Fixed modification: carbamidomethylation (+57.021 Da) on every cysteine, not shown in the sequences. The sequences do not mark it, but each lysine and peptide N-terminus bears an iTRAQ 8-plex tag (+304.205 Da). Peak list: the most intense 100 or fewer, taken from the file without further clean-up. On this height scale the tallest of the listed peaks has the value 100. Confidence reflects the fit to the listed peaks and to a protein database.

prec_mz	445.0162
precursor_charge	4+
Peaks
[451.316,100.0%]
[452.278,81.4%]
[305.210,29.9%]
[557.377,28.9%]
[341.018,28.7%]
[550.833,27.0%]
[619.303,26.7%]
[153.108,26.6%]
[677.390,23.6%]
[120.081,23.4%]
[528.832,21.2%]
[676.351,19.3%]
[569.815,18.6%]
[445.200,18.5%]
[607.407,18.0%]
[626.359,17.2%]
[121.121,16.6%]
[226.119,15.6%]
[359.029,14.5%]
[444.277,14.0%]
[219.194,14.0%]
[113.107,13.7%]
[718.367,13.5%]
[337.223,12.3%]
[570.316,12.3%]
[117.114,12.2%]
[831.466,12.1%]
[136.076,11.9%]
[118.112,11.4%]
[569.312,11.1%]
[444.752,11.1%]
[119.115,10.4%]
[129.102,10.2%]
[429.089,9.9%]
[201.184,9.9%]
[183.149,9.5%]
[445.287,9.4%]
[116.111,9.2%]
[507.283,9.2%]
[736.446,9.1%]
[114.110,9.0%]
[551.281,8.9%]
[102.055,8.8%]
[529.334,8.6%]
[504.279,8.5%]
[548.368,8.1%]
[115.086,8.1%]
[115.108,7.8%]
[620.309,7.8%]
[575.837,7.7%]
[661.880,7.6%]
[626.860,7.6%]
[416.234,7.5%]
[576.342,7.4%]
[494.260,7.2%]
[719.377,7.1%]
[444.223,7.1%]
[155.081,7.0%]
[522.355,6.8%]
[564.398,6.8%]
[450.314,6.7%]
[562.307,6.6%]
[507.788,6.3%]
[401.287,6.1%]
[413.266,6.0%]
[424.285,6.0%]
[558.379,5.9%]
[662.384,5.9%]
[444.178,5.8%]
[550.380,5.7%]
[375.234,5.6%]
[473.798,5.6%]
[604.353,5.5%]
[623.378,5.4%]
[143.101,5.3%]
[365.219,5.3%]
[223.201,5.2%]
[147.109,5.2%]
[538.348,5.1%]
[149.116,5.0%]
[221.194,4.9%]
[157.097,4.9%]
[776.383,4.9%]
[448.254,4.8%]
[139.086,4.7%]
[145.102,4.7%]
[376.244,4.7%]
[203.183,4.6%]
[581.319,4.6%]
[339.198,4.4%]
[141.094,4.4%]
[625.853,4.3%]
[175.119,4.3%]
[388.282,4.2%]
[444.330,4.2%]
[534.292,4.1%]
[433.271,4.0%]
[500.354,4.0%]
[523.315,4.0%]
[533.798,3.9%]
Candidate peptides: {"FPQPGPIEGVK": "99%"}
Mods: only the fixed ones
Error: -2.2 ppm
Bonds covered: 7 of 10
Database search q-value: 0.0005
Precursor neutral mass: 1776.036 Da
Stretches of unproven order: P2-Q3, P4-G5, P6-I7
Peak annotations: 451.316 [y1+] | 550.380 [y2+] | 607.407 [y3+] | 736.446 [y4+] | 473.798 [y6++] | 550.833 [y8++] | 452.278 [b1+] | 677.390 [b3+] | 831.466 [b5+] | 424.285 [a1+] | 365.219 [int. PGPI] | 494.260 [int. PGPIE] | 551.281 [int. PGPIEG] | 102.055 [immonium E] | 305.210 [tag ion] | 113.107 [reporter] | 114.110 [reporter] | 115.108 [reporter] | 116.111 [reporter] | 117.114 [reporter] | 118.112 [reporter] | 119.115 [reporter] | 121.121 [reporter]

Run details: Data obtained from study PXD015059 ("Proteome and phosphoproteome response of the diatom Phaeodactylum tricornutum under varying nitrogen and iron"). Species of origin: Phaeodactylum tricornutum. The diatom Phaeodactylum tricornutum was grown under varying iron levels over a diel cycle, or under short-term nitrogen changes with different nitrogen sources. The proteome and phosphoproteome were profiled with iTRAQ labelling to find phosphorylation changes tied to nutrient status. Sample details: material: cells. Digested with trypsin. Mass spectrometer: LTQ Orbitrap Velos.